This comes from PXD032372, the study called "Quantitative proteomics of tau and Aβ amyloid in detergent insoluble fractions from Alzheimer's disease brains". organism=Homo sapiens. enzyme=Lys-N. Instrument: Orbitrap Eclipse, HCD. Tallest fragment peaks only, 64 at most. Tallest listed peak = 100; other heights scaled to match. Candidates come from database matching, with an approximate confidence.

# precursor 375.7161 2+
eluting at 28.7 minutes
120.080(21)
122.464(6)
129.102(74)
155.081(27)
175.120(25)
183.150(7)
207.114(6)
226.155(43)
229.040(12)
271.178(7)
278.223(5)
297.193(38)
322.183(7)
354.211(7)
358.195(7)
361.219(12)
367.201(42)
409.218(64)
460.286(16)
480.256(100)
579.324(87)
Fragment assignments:
* 175.120 = y1
* 409.218 = y3
* 480.256 = y4
* 271.178 = b3
* 367.201 = p-NH3(2+)
Call: KAAAYAR
Est. probability: 0.85
Chemical formula: C33H55N11O9 | Matched intensity: 39% | Cleavages seen: 3 of 6 | Observed mass: 749.418 Da | Order taken from the database: K1-A3, Y5-A6